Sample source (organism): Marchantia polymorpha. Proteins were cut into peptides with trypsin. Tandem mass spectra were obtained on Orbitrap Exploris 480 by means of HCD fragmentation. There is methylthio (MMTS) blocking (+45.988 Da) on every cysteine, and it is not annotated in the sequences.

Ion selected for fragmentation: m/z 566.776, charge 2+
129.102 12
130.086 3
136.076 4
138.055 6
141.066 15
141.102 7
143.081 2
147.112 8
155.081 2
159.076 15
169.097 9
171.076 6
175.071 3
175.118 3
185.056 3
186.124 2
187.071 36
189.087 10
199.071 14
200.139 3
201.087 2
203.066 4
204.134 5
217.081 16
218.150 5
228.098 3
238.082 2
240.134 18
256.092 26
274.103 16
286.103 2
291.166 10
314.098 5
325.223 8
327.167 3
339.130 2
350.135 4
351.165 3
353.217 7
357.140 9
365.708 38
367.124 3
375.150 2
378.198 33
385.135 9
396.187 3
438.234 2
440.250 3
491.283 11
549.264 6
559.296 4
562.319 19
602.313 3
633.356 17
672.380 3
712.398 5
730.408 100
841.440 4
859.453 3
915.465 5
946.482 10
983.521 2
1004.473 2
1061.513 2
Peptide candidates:
  ADSEPAAISSGK 0.99
Matched intensity: 80%
Bond coverage: 11 of 11
From protein: Uncharacterized protein (AXG93_2381s1380, A0A176VQ56)
Species: Marchantia polymorpha
Measured neutral mass: 1131.537 Da
Fragment assignments: 129.102 [y1-H2O] | 130.086 [y1-NH3] | 141.102 [int(PA-CO)] | 143.081 [int(AA)] | 147.112 [y1] | 159.076 [a2] | 169.097 [int(PA)] | 175.071 [int(SS)] | 185.056 [int(DS-H2O)] | 186.124 [y2-H2O] | 187.071 [b2] | 189.087 [int(SE-CO)] | 199.071 [int(SE-H2O)] | 203.066 [int(DS)] | 204.134 [y2] | 217.081 [int(SE)] | 240.134 [int(PAA)] | 256.092 [b3-H2O] | 274.103 [b3] | 291.166 [y3] | 353.217 [int(PAAI)] | 365.708 [y8++] | 378.198 [y4] | 385.135 [b4-H2O] | 440.250 [int(PAAIS)] | 491.283 [y5] | 562.319 [y6] | 633.356 [y7] | 712.398 [y8-H2O] | 730.408 [y8] | 841.440 [y9-H2O] | 859.453 [y9] | 946.482 [y10] | 1061.513 [y11]